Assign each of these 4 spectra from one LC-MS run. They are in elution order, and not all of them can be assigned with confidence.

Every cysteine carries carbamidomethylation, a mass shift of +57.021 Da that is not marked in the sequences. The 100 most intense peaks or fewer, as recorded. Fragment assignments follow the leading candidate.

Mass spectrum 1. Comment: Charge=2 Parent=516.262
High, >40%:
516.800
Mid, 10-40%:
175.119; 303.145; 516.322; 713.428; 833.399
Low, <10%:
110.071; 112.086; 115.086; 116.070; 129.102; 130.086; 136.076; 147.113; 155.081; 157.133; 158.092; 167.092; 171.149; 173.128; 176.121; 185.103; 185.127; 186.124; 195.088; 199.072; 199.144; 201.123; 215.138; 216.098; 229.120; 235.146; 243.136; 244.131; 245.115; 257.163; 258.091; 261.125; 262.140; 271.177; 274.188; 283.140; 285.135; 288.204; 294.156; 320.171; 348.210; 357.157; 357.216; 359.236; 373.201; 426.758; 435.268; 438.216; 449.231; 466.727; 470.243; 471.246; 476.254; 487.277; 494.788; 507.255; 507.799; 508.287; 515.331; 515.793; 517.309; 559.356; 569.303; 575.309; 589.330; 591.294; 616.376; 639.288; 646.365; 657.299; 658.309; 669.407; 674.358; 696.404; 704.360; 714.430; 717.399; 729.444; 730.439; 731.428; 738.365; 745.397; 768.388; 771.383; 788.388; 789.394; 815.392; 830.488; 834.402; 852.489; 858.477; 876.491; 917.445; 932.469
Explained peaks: y_1 (147.113), y_2 (262.140), y_5 (591.294), y_6 (738.365), y_7(2+) (438.216), y_8(2+) (466.727), b_3 (294.156), b_6 (657.299), y_1-NH3 (130.086), y_2-H2O (244.131), y_2-NH3 (245.115), y_3-H2O (357.216), b_6-H2O (639.288), a_2 (129.102), precursor-H2O(2+) (507.255), H immonium (110.071), b_6 iso1 (658.309)
Peptide: VGHFDTLN(deam)K
Probability correct: 95%
Theoretical neutral mass: 1030.5084 Da | Intensity explained: 12% | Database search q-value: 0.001 | Protein: Protein S100-A12 (S100A12, P79105) | Protein positions: 22-30 | Taxon: Bos taurus | Precursor neutral mass: 1030.509 Da

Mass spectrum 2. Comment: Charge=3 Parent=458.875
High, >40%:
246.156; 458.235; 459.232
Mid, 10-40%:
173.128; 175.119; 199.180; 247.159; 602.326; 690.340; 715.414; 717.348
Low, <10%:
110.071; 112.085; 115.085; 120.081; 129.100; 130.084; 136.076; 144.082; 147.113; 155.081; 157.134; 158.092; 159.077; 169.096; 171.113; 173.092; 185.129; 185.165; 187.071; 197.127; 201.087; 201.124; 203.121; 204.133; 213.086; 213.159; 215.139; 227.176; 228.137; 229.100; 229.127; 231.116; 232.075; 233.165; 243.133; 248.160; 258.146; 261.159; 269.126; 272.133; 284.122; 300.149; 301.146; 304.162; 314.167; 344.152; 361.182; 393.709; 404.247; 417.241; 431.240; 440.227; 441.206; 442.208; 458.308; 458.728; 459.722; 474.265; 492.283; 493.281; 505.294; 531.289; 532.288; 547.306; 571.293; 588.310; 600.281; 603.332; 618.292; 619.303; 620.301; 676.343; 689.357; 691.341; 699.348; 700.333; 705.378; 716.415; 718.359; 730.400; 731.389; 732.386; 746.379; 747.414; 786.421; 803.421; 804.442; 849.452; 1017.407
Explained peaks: nothing assigned
Peptide: none found
Precursor neutral mass: 1373.603 Da

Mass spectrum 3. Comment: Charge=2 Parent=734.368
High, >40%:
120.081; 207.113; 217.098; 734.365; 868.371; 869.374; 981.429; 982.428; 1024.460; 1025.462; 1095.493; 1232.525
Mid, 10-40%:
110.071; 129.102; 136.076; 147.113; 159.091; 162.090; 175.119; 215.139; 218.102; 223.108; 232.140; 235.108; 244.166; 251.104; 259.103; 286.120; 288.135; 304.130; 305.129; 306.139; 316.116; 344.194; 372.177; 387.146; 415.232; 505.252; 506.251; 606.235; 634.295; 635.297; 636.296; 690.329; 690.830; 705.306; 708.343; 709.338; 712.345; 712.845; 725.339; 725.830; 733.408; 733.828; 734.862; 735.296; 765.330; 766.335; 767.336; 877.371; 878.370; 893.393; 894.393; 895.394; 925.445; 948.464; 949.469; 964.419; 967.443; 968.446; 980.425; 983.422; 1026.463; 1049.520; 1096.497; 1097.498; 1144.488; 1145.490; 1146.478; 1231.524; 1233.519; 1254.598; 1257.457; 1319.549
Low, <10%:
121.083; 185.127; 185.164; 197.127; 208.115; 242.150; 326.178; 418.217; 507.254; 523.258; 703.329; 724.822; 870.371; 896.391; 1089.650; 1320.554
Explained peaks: y_1 (147.113), y_8 (925.445), y_11 (1254.598)
Peptide: VNDTIQIDLETGK with a sodium ion in place of a proton (+21.982 Da) (unlocalised)
Probability correct: 40%
Alternative assignments: other (60%)
Precursor neutral mass: 1466.721 Da

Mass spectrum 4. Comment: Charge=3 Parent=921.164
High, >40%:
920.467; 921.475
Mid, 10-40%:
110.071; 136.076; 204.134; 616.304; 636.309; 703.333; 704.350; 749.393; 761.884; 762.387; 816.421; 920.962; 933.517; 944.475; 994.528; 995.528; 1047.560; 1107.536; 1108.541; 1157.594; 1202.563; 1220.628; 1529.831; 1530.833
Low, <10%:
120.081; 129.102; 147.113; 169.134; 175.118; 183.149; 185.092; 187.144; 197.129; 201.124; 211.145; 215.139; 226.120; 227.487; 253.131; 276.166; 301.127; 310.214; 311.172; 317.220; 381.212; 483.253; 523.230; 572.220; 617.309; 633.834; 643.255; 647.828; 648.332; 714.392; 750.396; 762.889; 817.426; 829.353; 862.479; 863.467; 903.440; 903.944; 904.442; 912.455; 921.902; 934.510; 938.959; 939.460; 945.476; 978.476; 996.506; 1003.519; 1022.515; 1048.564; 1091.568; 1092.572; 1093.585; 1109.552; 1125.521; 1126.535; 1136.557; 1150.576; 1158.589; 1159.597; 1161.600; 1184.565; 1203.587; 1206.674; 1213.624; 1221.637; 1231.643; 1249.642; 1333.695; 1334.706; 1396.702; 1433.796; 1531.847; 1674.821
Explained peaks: y_1 (175.118), y_2 (276.166), y_5 (616.304), y_6 (703.333), y_7 (816.421), y_8 (944.475), y_9 (1107.536), y_10 (1220.628), y_11 (1333.695), y_13 (1529.831), b_5 (523.230), b_6 (636.309), b_7 (749.393), b_8 (862.479), b_9 (933.517), b_10 (1047.560), b_12 (1231.643), b_14(2+) (714.392), y_10-NH3 (1203.587), b_12-H2O (1213.624), internal PVL (310.214), internal PSPV (381.212), H immonium (110.071), Y immonium (136.076), y_5 iso1 (617.309), b_7 iso1 (750.396), y_7 iso1 (817.426), y_8 iso1 (945.476), b_10 iso1 (1048.564), y_9 iso1 (1108.541), y_9 iso2 (1109.552), y_10 iso1 (1221.637), y_11 iso1 (1334.706), y_13 iso1 (1530.833), y_13 iso2 (1531.847)
Peptide: ANHAELILANPSPVLIYQISPNETR picked at isotope +1
Probability correct: 99%
Theoretical neutral mass: 2759.4606 Da | Intensity explained: 37% | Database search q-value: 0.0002 | Protein: Squalene monooxygenase (SQLE, A5D9A8) | Protein positions: 317-341 | Taxon: Bos taurus | Precursor neutral mass: 2760.470 Da (M+1 peak)

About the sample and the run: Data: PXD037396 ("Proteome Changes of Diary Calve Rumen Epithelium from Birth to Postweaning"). Source organism: Bos taurus. Recorded for this sample: strain: Holstein; material: rumen epithelium. Protease: trypsin. Setup: Q Exactive HF, HCD.